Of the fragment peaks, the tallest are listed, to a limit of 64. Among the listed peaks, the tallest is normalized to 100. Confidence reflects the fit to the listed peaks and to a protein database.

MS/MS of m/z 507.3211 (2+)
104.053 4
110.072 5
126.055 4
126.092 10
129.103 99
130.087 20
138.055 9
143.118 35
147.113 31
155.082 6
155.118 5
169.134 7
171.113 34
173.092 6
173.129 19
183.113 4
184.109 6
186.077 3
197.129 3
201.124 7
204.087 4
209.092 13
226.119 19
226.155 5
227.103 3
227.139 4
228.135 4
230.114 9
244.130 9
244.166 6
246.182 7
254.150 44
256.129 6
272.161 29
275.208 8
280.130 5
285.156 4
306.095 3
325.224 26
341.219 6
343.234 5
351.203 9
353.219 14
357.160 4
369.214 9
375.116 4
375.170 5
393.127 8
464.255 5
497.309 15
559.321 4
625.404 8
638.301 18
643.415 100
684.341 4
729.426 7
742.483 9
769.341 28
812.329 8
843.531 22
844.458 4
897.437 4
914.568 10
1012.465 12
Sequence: VATVPGTLKK - 99%
Precursor error: -0.4 ppm
Explained intensity: 69%
Bonds covered: 6 of 9
Measured neutral mass: 1012.628 Da
Residues whose order the peaks leave open: P5-L8
Explained peaks:
* 129.103 = y1-H2O
* 130.087 = y1-NH3
* 143.118 = a2
* 147.113 = y1
* 155.082 = internal PG
* 169.134 = internal VP-CO
* 171.113 = b2
* 173.092 = internal AT
* 173.129 = internal TV-CO
* 183.113 = internal TV-H2O
* 197.129 = internal VP
* 201.124 = internal TV
* 244.166 = a3
* 254.150 = b3-H2O
* 256.129 = internal PGT
* 272.161 = b3
* 275.208 = y2
* 325.224 = internal TLK-H2O
* 343.234 = internal TLK
* 353.219 = b4-H2O
* 369.214 = internal ATVP
* 497.309 = internal PGTLK
* 625.404 = y6-H2O
* 643.415 = y6
* 742.483 = y7
* 843.531 = y8
* 914.568 = y9

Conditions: Material from Mus musculus was analysed. Digested with trypsin. Measured on Q Exactive HF. Charge deconvolution was applied to those fragments whose charge was readable.